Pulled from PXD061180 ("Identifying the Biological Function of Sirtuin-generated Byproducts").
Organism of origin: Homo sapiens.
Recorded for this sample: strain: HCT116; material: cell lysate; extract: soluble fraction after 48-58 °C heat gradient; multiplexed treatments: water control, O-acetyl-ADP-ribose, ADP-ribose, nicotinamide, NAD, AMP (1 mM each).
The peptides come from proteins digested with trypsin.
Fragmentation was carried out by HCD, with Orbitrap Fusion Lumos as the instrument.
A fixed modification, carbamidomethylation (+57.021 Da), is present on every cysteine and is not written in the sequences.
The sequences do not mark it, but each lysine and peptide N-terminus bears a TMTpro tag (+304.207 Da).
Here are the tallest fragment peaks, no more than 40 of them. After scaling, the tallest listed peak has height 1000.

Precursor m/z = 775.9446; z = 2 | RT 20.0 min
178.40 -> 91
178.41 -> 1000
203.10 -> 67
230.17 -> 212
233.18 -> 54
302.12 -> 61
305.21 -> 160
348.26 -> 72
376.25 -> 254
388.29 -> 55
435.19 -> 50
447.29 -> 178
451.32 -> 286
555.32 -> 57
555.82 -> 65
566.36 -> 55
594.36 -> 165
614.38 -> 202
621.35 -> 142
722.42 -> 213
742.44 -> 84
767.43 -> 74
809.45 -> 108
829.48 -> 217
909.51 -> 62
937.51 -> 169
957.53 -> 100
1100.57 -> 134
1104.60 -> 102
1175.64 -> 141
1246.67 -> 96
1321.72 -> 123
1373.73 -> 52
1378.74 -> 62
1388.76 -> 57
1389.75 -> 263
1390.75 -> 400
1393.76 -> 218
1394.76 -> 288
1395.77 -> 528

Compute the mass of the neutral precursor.
1549.875 Da [(m/z − 1.00728) × 2].

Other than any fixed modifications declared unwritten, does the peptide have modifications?
Negative.

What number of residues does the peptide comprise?
Its length is 8 residues.

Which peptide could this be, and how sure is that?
{"AAFQSQYK": "99%"}

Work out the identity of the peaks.
305.21: intact tag, 348.26: a1, 376.25: b1, 447.29: b2, 451.32: y1, 566.36: a3, 594.36: b3, 614.38: y2, 722.42: b4, 742.44: y3, 767.43: prec-NH3++, 809.45: b5, 829.48: y4, 909.51: a6, 937.51: b6, 957.53: y5, 1100.57: b7, 1104.60: y6, 1175.64: y7